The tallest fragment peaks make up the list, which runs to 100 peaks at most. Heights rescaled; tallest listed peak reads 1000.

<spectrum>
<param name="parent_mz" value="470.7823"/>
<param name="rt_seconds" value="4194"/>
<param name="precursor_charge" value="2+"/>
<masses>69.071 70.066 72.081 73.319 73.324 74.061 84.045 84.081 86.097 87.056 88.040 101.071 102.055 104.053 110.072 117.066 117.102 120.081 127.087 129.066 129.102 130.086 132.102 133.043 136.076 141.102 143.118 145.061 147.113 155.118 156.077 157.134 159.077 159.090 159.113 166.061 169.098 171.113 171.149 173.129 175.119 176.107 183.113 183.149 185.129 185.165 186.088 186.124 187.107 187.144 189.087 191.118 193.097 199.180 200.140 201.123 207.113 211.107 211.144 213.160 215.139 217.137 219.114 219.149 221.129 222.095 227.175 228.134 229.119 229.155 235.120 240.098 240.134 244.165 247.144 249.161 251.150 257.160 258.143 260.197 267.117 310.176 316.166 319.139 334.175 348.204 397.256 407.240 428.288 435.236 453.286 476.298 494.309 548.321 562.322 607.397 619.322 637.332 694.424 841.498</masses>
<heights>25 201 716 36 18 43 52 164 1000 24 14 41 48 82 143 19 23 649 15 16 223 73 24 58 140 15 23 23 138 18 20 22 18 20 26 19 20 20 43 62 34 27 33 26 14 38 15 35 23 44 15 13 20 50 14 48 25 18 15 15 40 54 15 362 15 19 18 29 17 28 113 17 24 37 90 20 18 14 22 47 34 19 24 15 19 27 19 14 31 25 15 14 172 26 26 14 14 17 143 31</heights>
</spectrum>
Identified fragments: 70.066 [imm(P)]; 72.081 [imm(V)]; 84.081 [imm(K-NH3)]; 86.097 [imm(L/I)]; 110.072 [imm(H)]; 120.081 [imm(F)]; 129.102 [y1-H2O]; 130.086 [y1-NH3]; 147.113 [y1]; 173.129 [internal SL-CO]; 183.113 [internal SL-H2O]; 183.149 [internal LP-CO]; 201.123 [internal SL]; 211.144 [internal LP]; 219.149 [a2]; 235.120 [internal PH]; 247.144 [b2]; 251.150 [internal HL]; 260.197 [y2]; 316.166 [b3-H2O]; 334.175 [b3]; 348.204 [internal LPH]; 397.256 [y3]; 435.236 [internal SLPH]; 476.298 [y4-H2O]; 494.309 [y4]; 607.397 [y5]; 694.424 [y6]; 841.498 [y7]
Rank 1: VFSLPHLK (99%)
Modified residues: none
Theoretical neutral mass: 939.5542 Da
Backbone bonds with an ion: 7 of 7
Protein match: Lethal giant larvae homologue 2 domain-containing protein (NEMVEDRAFT_v1g85009, A7RKR7)
Taxon: Nematostella vectensis
Observed mass: 939.550 Da

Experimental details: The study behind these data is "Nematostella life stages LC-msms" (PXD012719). The sample was taken from Nematostella vectensis. Proteins were cut into peptides with trypsin. The instrument in this experiment was Q Exactive; ions were fragmented by HCD.